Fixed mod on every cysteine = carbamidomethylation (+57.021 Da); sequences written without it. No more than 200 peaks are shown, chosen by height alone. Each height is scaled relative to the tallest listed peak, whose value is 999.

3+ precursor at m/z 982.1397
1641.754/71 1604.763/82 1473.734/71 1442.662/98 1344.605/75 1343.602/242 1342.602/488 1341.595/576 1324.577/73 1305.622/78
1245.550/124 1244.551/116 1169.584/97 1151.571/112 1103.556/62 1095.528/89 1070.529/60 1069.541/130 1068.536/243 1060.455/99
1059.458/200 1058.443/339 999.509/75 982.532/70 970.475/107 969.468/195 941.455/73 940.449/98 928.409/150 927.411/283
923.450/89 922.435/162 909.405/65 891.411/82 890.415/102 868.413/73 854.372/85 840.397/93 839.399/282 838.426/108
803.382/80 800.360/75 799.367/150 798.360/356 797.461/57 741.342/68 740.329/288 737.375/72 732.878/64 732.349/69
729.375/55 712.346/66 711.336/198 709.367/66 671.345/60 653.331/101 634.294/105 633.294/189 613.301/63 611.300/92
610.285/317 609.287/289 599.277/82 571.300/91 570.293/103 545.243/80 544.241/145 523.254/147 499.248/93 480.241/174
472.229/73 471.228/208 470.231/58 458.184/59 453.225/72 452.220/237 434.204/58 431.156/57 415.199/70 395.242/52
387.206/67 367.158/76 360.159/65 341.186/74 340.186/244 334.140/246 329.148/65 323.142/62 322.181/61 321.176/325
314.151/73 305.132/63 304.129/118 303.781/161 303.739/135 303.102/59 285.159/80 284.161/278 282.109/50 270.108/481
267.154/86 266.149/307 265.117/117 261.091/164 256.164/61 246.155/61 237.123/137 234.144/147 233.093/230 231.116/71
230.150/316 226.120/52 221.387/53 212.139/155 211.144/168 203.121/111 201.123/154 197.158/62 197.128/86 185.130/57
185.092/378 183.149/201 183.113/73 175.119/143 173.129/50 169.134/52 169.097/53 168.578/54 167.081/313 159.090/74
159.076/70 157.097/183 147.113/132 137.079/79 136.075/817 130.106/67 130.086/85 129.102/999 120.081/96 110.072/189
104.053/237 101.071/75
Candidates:
* TKPGDPIEMVTYSALPSVMESTSAMSSK: 99%
Modified residues: none
Chemical formula: C125H206N30O45S3
Calculated mass: 2943.3915 Da
Precursor mass error: +1.9 ppm
Share of listed intensity explained: 57%
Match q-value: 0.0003
Species: Drosophila melanogaster
Neutral mass: 2943.397 Da
Residues whose order the peaks leave open: T1-K2, P3-D5, P6-E8, Y12-L15, S17-V18
Fragment assignments: 104.053 (imm. M), 129.102 (y1-H2O), 130.086 (y1-NH3), 130.106 (y1-H2O M+1), 136.075 (imm. Y), 137.079 (imm. Y M+1), 147.113 (y1), 212.139 (b2-H2O), 230.150 (b2), 234.144 (y2), 266.149 (int(PSV-H2O)), 267.154 (int(PSV-H2O) M+1), 270.108 (int(PGD)), 284.161 (int(PSV)), 321.176 (y3), 322.181 (y3 M+1), 340.186 (int(PIE)), 341.186 (int(PIE) M+1), 360.159 (int(EMV)), 367.158 (int(PGDP)), 415.199 (int(PSVM)), 434.204 (y4-H2O), 452.220 (y4), 453.225 (y4 M+1), 471.228 (int(PIEM)), 472.229 (int(PIEM) M+1), 480.241 (int(PGDPI)), 499.248 (b5), 523.254 (y5), 544.241 (int(PSVME)), 545.243 (int(PSVME) M+1), 570.293 (int(PIEMV)), 609.287 (int(PGDPIE)), 610.285 (y6), 671.345 (int(PIEMVT)), 711.336 (y7), 712.346 (y7 M+1), 798.360 (y8), 799.367 (y8 M+1), 838.426 (b8), 909.405 (y9-H2O), 927.411 (y9), 928.409 (y9 M+1), 969.468 (b9), 970.475 (b9 M+1), 1058.443 (y10), 1068.536 (b10), 1069.541 (b10 M+1), 1151.571 (b11-H2O), 1169.584 (b11), 1244.551 (y12), 1245.550 (y12 M+1), 1324.577 (y13-NH3), 1341.595 (y13), 1342.602 (y13 M+1), 1343.602 (y13 M+2), 1344.605 (y13 M+3)

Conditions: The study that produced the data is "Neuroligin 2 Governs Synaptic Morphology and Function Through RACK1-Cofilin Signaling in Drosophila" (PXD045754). The sample derives from Drosophila melanogaster. The study asks how Drosophila Neuroligin 2 (DNlg2) controls F-actin assembly at the neuromuscular junction. Mass spectrometry was used to find DNlg2-interacting proteins. One experiment used GFP-Trap pull-down of EGFP-tagged DNlg2 against a GFP-only control. The other used GST pull-downs of the extracellular and intracellular DNlg2 fragments incubated with adult fly head lysate. Recorded for this sample: extract: affinity pull-down. Cleavage enzyme: trypsin. How were the spectra acquired? On Q Exactive, using HCD.